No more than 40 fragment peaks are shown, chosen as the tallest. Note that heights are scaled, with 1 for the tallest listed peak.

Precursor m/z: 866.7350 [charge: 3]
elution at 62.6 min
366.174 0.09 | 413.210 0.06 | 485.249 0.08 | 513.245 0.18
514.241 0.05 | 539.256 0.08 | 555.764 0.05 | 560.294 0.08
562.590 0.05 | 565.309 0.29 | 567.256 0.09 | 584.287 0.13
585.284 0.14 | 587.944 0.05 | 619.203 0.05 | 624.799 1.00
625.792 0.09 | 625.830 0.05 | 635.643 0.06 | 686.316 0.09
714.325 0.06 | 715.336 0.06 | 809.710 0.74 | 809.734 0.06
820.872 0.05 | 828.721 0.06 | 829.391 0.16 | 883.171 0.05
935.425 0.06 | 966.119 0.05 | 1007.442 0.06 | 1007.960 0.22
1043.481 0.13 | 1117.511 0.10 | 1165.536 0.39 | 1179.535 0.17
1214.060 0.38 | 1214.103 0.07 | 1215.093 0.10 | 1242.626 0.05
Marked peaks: 565.309 is y5, 624.799 is y11++, 1007.960 is y17++, 1043.481 is y18++ +A, 1165.536 is y20++ +PF, 1214.060 is y21++ +P, 809.710 is y21+++, 828.721 is y22+++ +G, 366.174 is b4, 513.245 is b5 +F, 584.287 is b6 +A, 485.249 is a5
Best hit: (cam)-GGPPFAFVEFEDPRDAEDAVYGR
Estimated probability: 35%
Next best: none found
Observed mass: 2597.183 Da

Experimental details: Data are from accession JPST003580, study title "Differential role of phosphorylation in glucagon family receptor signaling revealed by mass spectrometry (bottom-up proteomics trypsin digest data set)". Organism(s): Homo sapiens. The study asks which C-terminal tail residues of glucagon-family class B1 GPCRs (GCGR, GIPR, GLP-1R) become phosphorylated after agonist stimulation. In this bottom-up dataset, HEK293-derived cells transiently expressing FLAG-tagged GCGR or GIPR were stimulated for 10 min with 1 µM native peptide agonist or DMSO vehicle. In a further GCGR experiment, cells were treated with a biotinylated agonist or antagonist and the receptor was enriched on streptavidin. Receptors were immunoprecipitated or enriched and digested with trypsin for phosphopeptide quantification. The sample: strain: FreeStyle 293-F; material: cells; treatment: glucagon (1-29); dose: 1 µM; time: 10 min. Digestion protease: trypsin.